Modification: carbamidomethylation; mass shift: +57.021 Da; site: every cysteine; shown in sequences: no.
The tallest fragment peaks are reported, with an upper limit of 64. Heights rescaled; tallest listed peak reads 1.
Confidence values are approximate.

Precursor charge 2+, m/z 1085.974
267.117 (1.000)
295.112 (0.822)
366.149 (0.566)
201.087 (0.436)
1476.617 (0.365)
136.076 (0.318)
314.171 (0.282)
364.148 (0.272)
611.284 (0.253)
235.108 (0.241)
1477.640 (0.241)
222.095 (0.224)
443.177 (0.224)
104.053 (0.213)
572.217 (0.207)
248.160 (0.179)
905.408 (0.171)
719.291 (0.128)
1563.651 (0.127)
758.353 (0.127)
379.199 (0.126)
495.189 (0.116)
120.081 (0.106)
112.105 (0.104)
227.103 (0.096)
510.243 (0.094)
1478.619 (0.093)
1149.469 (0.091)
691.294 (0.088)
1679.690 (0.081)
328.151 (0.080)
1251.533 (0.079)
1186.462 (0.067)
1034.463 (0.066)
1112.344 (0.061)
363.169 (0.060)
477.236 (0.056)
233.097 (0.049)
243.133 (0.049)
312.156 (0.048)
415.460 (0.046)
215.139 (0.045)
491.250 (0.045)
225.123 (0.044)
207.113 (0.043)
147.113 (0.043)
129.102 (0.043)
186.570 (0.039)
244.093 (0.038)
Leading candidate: MYAELSPETDEFFTMMTK
Reliability: almost certain
Chemical formula: C96H143N19O32S3
Calculated mass: 2169.9309 Da
Share of listed intensity explained: 83%
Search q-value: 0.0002
Observed mass: 2169.933 Da
Interpreted peaks: 147.11 -> y1, 248.16 -> y2, 379.20 -> y3, 510.24 -> y4, 611.28 -> y5, 758.35 -> y6, 905.41 -> y7, 1034.46 -> y8, 1476.62 -> y12, 1563.65 -> y13, 295.11 -> b2, 366.15 -> b3, 495.19 -> b4, 129.10 -> y1-H2O, 267.12 -> a2, 201.09 -> int AE, 207.11 -> int YA-CO, 215.14 -> int EL-CO, 225.12 -> int EL-H2O, 227.10 -> int PE, 233.10 -> int TM, 235.11 -> int YA, 243.13 -> int EL, 314.17 -> int AEL, 328.15 -> int PET, 364.15 -> int YAE, 443.18 -> int PETD, 477.24 -> int YAEL, 572.22 -> int PETDE, 719.29 -> int PETDEF, 104.05 -> Imm-M, 120.08 -> Imm-F, 136.08 -> Imm-Y

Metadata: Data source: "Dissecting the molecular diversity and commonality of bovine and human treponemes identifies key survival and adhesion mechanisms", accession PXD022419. The sample: organism: Treponema pedis; material: cell pellet. The peptides result from digestion with trypsin. MS instrument: Q Exactive.